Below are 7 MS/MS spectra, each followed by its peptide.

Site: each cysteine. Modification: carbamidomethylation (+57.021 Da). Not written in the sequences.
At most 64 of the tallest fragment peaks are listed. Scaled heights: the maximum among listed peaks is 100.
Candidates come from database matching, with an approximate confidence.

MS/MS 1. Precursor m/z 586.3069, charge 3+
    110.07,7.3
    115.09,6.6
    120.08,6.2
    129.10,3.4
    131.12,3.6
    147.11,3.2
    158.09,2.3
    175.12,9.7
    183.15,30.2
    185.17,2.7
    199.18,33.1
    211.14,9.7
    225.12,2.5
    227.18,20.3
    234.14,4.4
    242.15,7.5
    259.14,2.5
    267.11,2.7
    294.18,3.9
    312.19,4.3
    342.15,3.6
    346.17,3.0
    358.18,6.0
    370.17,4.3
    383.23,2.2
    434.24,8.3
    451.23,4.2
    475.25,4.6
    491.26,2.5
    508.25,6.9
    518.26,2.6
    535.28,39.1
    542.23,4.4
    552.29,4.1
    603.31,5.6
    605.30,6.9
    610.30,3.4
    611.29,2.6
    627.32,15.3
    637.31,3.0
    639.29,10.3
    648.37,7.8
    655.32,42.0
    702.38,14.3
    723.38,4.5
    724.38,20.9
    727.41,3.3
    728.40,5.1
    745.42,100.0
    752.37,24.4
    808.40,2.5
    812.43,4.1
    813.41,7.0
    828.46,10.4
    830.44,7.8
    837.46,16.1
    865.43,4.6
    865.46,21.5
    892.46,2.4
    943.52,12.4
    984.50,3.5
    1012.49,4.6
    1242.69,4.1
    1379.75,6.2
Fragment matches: H immonium at 110.07 | F immonium at 120.08 | y1-NH3 at 158.09 | y1 at 175.12 | PI-CO internal at 183.15 | PI internal at 211.14 | y2-NH3 at 259.14 | EH internal at 267.11 | PIT-H2O internal at 294.18 | PIT internal at 312.19 | HGF internal at 342.15 | y3-NH3 at 346.17 | PIM[Oxidation] internal at 358.18 | PITA internal at 383.23 | y4 at 434.24 | b4 at 451.23 | b5 at 508.25 | y5-NH3 at 518.26 | y5 at 535.28 | a6 at 627.32 | b6-H2O at 637.31 | y6 at 648.37 | b6 at 655.32 | a7 at 724.38 | y7-H2O at 727.41 | y7-NH3 at 728.40 | y7 at 745.42 | b7 at 752.37 | y15-H2O++ at 813.41 | y8-CH4SO at 828.46 | a8 at 837.46 | b8 at 865.46 | y8 at 892.46 | a9 at 984.50 | b9 at 1012.49 | y12-CH4SO at 1242.69 | y13-CH4SO at 1379.75
Hits:
* LAEHGFPIM[Oxidation]PITASTR, 99%
Matched intensity: 71% | Stretches of unproven order: L1-H4, A13-T15

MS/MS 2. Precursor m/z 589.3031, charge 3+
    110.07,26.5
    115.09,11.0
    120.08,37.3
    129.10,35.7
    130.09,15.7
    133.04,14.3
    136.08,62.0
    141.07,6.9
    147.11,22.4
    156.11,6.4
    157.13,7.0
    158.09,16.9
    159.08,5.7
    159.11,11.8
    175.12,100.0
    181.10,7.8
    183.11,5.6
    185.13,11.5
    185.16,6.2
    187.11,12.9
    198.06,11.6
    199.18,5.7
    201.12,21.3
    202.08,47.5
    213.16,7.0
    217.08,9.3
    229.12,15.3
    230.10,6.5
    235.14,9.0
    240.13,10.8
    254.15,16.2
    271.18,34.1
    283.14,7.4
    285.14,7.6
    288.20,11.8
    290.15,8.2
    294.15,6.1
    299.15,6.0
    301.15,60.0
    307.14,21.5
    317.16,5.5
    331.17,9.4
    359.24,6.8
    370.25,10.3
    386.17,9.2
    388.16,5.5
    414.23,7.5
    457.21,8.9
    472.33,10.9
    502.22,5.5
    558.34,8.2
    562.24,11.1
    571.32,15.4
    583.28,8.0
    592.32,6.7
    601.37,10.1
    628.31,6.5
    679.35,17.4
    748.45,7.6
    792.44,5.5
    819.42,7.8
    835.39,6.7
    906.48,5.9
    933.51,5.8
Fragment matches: H immonium at 110.07 | F immonium at 120.08 | y1-NH3 at 158.09 | y1 at 175.12 | y2-NH3 at 271.18 | y2 at 288.20 | y3 at 359.24 | y4 at 472.33 | b5 at 562.24 | b11++ at 583.28 | y5 at 601.37 | y6 at 748.45 | y8 at 933.51
Hits:
* TAHDHVATGQFEIALR, 99%
Matched intensity: 30% | Stretches of unproven order: T1-H5, V6-T8, G9-Q10

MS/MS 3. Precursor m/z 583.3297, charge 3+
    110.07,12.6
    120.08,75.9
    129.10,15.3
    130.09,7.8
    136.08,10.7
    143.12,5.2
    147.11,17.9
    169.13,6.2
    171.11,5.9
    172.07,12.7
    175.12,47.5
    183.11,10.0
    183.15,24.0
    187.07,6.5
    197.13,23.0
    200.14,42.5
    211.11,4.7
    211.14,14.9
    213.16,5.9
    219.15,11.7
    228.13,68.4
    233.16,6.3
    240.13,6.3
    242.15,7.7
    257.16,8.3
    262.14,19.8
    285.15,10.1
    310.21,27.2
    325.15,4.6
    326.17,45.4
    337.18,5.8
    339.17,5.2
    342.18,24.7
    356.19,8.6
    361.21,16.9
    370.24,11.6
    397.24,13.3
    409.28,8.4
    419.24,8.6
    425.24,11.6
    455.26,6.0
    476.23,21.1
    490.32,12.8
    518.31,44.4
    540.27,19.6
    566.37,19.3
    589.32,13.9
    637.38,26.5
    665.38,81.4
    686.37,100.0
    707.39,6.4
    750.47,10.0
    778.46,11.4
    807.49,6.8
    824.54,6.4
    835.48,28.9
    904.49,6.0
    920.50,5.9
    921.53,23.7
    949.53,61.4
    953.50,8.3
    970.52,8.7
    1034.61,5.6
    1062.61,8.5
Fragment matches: F immonium at 120.08 | y1-H2O at 129.10 | y1-NH3 at 130.09 | Y immonium at 136.08 | LG-CO internal at 143.12 | y1 at 147.11 | LG internal at 171.11 | GN internal at 172.07 | LP-CO internal at 183.15 | NL-CO internal at 200.14 | LP internal at 211.14 | NL internal at 228.13 | y2 at 262.14 | LGN internal at 285.15 | PLD internal at 326.17 | y3 at 361.21 | b3 at 419.24 | PLDV internal at 425.24 | y4 at 476.23 | a4 at 490.32 | b4 at 518.31 | PLDVD internal at 540.27 | y5 at 589.32 | a5 at 637.38 | b5 at 665.38 | y6 at 686.37 | a6 at 750.47 | b6 at 778.46 | a7 at 807.49 | b7 at 835.48 | a8 at 921.53 | b8 at 949.53 | y9-NH3 at 953.50 | y9 at 970.52 | a9 at 1034.61 | b9 at 1062.61
Hits:
* RYVVFLGNLPLDVDK, 99%
Matched intensity: 74% | Stretches of unproven order: R1-V3

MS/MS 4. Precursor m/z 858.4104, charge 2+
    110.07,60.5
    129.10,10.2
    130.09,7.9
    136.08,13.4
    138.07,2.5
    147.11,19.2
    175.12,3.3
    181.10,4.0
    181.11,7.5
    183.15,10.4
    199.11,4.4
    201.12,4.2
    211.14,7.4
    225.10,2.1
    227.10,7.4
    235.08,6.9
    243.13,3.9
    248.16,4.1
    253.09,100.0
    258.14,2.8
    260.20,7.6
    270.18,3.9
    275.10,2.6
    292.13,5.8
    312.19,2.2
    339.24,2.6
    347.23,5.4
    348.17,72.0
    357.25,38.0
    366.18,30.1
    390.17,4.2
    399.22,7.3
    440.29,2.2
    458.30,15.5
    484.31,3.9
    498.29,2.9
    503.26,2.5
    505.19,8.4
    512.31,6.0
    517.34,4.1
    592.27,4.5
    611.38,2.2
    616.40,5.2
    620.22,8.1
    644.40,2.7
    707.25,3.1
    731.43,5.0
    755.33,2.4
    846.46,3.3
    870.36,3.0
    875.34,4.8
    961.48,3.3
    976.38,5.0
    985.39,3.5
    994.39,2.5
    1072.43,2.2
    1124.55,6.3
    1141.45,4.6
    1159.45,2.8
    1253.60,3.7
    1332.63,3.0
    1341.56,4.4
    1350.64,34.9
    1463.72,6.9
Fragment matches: H immonium at 110.07 | y1-H2O at 129.10 | y1-NH3 at 130.09 | Y immonium at 136.08 | y1 at 147.11 | TP-H2O internal at 181.10 | LP-CO internal at 183.15 | TP internal at 199.11 | VT internal at 201.12 | LP internal at 211.14 | a2 at 225.10 | PE internal at 227.10 | b2-H2O at 235.08 | b2 at 253.09 | y2 at 260.20 | TPL internal at 312.19 | y3-H2O at 339.24 | b3-H2O at 348.17 | y3 at 357.25 | b3 at 366.18 | PEY internal at 390.17 | y4-H2O at 440.29 | y4 at 458.30 | PEYD internal at 505.19 | b5 at 592.27 | PEYDD internal at 620.22 | y6 at 644.40 | PEYDDS internal at 707.25 | y7 at 731.43 | b6 at 755.33 | y8 at 846.46 | b7 at 870.36 | y9 at 961.48 | b8 at 985.39 | b9 at 1072.43 | y10 at 1124.55 | b10-H2O at 1141.45 | b10 at 1159.45 | y11 at 1253.60 | y12-H2O at 1332.63 | b12-H2O at 1341.56 | y12 at 1350.64 | y13 at 1463.72
Hits:
* HDLPEYDDSSVTPLK, 99%
Matched intensity: 86% | Stretches of unproven order: H1-D2

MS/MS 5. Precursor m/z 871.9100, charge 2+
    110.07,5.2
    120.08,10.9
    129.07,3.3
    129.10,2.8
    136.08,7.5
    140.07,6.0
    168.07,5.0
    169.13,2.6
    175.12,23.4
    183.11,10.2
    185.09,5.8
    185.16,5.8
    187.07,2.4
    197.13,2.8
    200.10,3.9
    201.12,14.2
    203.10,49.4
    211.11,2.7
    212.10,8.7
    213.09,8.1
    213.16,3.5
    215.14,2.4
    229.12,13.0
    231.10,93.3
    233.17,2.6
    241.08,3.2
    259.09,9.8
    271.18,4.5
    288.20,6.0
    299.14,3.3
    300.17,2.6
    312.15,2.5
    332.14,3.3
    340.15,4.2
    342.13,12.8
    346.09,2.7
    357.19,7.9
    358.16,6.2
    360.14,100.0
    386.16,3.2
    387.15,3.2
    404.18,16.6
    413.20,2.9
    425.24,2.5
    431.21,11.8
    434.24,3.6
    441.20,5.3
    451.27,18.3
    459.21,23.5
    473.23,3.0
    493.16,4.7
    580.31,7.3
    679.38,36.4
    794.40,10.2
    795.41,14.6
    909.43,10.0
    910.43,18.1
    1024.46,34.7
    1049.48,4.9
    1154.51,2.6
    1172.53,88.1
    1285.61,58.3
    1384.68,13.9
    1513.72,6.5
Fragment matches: F immonium at 120.08 | Y immonium at 136.08 | y1 at 175.12 | VI-CO internal at 185.16 | EV-CO internal at 201.12 | a2 at 203.10 | EV-H2O internal at 211.11 | b2-H2O at 213.09 | VI internal at 213.16 | EV internal at 229.12 | b2 at 231.10 | EE-H2O internal at 241.08 | EE internal at 259.09 | y2-NH3 at 271.18 | y2 at 288.20 | a3 at 332.14 | EEV-H2O internal at 340.15 | b3-H2O at 342.13 | DDD internal at 346.09 | EEV internal at 358.16 | b3 at 360.14 | a4 at 431.21 | y3-NH3 at 434.24 | b4-H2O at 441.20 | y3 at 451.27 | b4 at 459.21 | FDDD internal at 493.16 | y4 at 580.31 | y5 at 679.38 | y6 at 794.40 | y7 at 909.43 | y8 at 1024.46
Hits:
* TEEVIFDDDVEYLR, 99%
Matched intensity: 63% | Stretches of unproven order: T1-E2, I5-F6

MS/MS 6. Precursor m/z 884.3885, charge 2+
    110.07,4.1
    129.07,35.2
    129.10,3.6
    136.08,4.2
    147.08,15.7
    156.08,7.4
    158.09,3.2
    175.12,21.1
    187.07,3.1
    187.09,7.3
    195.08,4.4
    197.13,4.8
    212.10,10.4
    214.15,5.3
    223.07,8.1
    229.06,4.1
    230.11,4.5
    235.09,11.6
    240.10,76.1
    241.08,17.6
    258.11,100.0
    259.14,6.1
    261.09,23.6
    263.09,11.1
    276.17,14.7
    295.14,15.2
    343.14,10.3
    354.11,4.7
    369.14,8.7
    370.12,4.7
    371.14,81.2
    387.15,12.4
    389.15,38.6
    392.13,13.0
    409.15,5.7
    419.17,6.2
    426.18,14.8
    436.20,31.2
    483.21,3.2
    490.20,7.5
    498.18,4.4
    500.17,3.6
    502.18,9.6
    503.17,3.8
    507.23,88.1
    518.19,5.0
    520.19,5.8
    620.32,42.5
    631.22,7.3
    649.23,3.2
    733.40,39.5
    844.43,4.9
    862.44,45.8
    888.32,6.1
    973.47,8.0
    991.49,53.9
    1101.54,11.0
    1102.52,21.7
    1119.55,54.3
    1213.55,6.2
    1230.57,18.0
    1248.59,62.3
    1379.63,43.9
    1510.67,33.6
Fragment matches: y1-NH3 at 158.09 | y1 at 175.12 | a2 at 230.11 | MM-CO internal at 235.09 | b2-H2O at 240.10 | b2-NH3 at 241.08 | b2 at 258.11 | y2-NH3 at 259.14 | ME internal at 261.09 | MM internal at 263.09 | y2 at 276.17 | EQE-H2O internal at 369.14 | b3-H2O at 371.14 | EQE internal at 387.15 | b3 at 389.15 | MME internal at 392.13 | y3-NH3 at 419.17 | y3 at 436.20 | y4-NH3 at 490.20 | b4-H2O at 502.18 | b4-NH3 at 503.17 | y4 at 507.23 | MEQE internal at 518.19 | b4 at 520.19 | y5 at 620.32 | b5-H2O at 631.22 | b5 at 649.23 | y6 at 733.40 | y7-H2O at 844.43 | y7 at 862.44 | b7-H2O at 888.32 | y8-H2O at 973.47 | y8 at 991.49 | y9-H2O at 1101.54 | y9-NH3 at 1102.52 | y9 at 1119.55 | y10-H2O at 1230.57 | y10 at 1248.59 | y11 at 1379.63 | y12 at 1510.67
Hits:
* EQMMEQEELIACTR, 99%
Matched intensity: 85% | Stretches of unproven order: E1-Q2

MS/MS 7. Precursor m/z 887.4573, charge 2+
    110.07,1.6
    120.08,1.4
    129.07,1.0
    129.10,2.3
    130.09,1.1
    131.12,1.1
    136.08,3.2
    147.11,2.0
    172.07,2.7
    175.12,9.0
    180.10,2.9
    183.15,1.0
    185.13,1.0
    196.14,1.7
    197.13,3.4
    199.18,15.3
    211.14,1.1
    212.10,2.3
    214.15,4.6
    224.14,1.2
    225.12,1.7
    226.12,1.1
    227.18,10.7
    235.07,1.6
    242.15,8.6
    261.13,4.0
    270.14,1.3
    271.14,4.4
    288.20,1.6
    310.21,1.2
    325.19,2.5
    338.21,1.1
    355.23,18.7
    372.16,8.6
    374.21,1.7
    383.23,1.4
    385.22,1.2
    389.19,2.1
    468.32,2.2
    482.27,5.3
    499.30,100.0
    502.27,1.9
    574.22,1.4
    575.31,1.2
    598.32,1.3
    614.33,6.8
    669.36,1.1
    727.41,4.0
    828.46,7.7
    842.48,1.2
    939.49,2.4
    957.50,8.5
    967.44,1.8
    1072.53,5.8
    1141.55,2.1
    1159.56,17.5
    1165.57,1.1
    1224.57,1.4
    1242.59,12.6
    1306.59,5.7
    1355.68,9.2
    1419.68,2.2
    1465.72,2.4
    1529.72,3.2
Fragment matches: y1 at 175.12 | a2 at 199.18 | PN internal at 212.10 | LQ-CO internal at 214.15 | b2 at 227.18 | M[Oxidation]S internal at 235.07 | LQ internal at 242.15 | LM[Oxidation] internal at 261.13 | y2 at 288.20 | PNI internal at 325.19 | b3-NH3 at 338.21 | b3 at 355.23 | y3-NH3 at 385.22 | QLM[Oxidation] internal at 389.19 | b4 at 468.32 | y4-NH3 at 482.27 | y4 at 499.30 | LQLM[Oxidation] internal at 502.27 | y5 at 614.33 | y6 at 727.41 | y7 at 828.46 | y8-H2O at 939.49 | y8 at 957.50 | y9 at 1072.53 | y10-H2O at 1141.55 | y10 at 1159.56 | y11-CH4SO at 1242.59 | y11 at 1306.59 | y12-CH4SO at 1355.68 | y12 at 1419.68 | y13-H2O at 1529.72
Hits:
* LLQLM[Oxidation]SDETLDPNIR, 99%
Matched intensity: 82% | Stretches of unproven order: P12-N13

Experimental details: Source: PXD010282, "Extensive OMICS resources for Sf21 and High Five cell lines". The study's record names Spodoptera frugiperda and Trichoplusia ni. Digestion was done with trypsin. Charge deconvolution was applied to those fragments whose charge was readable.